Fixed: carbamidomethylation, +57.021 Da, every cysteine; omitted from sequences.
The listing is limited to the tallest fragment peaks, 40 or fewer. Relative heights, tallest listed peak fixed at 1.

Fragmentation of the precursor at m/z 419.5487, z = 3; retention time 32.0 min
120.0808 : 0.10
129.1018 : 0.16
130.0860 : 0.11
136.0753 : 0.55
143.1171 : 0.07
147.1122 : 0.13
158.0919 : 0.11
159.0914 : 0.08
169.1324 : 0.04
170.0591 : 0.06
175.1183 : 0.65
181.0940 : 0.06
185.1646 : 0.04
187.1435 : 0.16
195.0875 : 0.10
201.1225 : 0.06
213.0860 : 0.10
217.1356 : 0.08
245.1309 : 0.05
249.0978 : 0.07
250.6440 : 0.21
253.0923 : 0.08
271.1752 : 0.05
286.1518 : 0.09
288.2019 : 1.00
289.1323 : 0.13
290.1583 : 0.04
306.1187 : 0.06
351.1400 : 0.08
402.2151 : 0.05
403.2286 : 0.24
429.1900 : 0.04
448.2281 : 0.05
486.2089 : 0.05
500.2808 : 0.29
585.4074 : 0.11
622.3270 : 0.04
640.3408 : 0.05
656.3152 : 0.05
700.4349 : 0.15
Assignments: y1 +R (175.1183), y2 +L (288.2019), y3 +D (403.2286), y4 +P (500.2808), y4++ (250.6440), b3 +YQH (429.1900), b4 +G (486.2089), b6 +LG (656.3152), y1-NH3 (158.0919), y2-NH3 (271.1752), y6-H2O (640.3408), int(HG) (195.0875), int(PD) (213.0860), immonium Y (136.0753)
Rank 1: YQHGLGTPDLR (confidence 99%)
Monoisotopic mass: 1255.6309 Da
Mass error: -5.3 ppm
Bond coverage: 7 of 10
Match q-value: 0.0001
Observed mass: 1255.624 Da
Order not shown by the fragments: Y1-H3, L5-G6

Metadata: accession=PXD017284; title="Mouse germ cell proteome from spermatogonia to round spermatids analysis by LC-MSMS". The sample derives from Mus musculus. Sample conditions: material: male germ cells; fraction: fraction 2. The enzyme used for digestion was trypsin. Acquired on Q Exactive HF with HCD.